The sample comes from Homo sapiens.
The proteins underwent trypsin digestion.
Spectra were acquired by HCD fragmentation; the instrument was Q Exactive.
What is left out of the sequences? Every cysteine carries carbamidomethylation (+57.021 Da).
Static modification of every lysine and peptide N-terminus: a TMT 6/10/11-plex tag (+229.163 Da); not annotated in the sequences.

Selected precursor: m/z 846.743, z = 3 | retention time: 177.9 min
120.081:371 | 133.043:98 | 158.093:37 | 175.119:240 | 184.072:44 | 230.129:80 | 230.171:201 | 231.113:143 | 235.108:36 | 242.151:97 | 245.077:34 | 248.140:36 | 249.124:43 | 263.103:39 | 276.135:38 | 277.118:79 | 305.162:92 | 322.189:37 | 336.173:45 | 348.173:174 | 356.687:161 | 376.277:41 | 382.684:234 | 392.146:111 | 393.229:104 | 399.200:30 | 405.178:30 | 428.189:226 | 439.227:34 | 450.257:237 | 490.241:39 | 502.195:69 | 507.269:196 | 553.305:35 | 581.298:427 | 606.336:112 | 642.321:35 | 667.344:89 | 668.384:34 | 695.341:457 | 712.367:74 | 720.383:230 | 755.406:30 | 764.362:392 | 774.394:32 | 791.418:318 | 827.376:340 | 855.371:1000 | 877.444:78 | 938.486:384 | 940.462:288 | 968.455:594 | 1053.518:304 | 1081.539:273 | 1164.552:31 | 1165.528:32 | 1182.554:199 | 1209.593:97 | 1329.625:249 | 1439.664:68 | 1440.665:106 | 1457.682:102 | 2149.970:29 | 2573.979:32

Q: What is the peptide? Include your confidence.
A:
1. YGMNCLIQFEDFANVNAFR (prob. 99%)

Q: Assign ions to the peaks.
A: Imm-F at 120.081; Imm-C(cam) at 133.043; y(1)-NH3 at 158.093; y(1) at 175.119; cleaved tag at 230.171; internal-DF-CO at 235.108; internal-IQ at 242.151; internal-ED at 245.077; internal-QF-CO at 248.140; internal-FE-CO at 249.124; internal-DF at 263.103; internal-QF at 276.135; internal-FE at 277.118; y(2)-NH3 at 305.162; y(2) at 322.189; internal-FED at 392.146; internal-ANVN at 399.200; internal-QFE at 405.178; b(2) at 450.257; y(4)-NH3 at 490.241; y(4) at 507.269; a(3) at 553.305; b(3) at 581.298; y(5) at 606.336; a(4) at 667.344; b(4) at 695.341; y(6) at 720.383; y(7)-NH3 at 774.394; y(7) at 791.418; a(5) at 827.376; b(5) at 855.371; y(8) at 938.486; a(6) at 940.462; b(6) at 968.455; y(9) at 1053.518; b(7) at 1081.539; y(10)-H2O at 1164.552; y(10)-NH3 at 1165.528; y(10) at 1182.554; b(8) at 1209.593; y(11) at 1329.625; y(12)-H2O at 1439.664; y(12)-NH3 at 1440.665; y(12) at 1457.682

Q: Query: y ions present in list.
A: y1, y2, y4, y5, y6, y7, y8, y9, y10, y11 and y12.

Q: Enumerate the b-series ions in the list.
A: b2, b3, b4, b5, b6, b7 and b8.

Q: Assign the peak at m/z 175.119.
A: Assignment for m/z 175.119: y(1), i.e. the last residue (R), charge 1+.

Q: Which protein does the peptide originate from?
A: NADP-dependent malic enzyme (ME1, P48163), residues 236 to 254.